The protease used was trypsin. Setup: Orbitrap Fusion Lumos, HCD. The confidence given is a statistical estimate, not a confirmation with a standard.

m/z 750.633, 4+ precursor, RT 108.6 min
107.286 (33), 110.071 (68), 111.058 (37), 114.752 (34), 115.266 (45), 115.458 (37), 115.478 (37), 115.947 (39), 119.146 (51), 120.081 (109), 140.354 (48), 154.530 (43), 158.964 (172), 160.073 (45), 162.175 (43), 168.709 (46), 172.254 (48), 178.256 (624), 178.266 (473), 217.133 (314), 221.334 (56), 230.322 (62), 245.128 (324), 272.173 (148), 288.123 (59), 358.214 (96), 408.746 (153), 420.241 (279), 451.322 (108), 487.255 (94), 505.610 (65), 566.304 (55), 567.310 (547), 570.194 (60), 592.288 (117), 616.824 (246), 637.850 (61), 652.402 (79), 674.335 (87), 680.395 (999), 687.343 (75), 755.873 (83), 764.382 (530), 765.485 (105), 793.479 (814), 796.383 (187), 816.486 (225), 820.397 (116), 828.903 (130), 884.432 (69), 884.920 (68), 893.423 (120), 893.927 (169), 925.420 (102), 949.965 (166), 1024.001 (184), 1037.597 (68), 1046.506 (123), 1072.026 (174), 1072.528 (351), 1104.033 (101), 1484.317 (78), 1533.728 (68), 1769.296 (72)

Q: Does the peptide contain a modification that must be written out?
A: The answer is yes: a TMTpro tag on the N-terminus and oxidation on M11.

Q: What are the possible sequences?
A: (tmtpro)-DFLLPFLEEPM(ox)DTEADLQFRPR
Chance of being right: 0.99

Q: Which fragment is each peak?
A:
F immonium: 120.081
internal-PF-CO: 217.133
internal-PF: 245.128
y2: 272.173
internal-LPF: 358.214
y6++: 408.746
b1: 420.241
internal-PFLE: 487.255
y9++: 566.304
b2: 567.310
y10++: 616.824
a3: 652.402
y11++: 674.335
b3: 680.395
y13-CH4SO++: 764.382
a4: 765.485
b4: 793.479
y13++: 796.383
y6: 816.486
y15-CH4SO++: 893.423
y15-CH4SO++ 13C: 893.927
y15++: 925.420
b6: 1037.597
y17-H2O++: 1046.506
y18-CH4SO++: 1072.026
y18-CH4SO++ 13C: 1072.528
y18++: 1104.033

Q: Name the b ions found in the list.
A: b1, b2, b3, b4 and b6.

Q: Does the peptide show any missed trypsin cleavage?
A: There are none.

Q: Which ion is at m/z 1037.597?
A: What appears at m/z 1037.597 is b6, namely the first 6 residues (DFLLPF), charge 1+.

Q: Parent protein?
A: 26S proteasome non-ATPase regulatory subunit 3 (Psmd3, P14685), residues 125 to 146.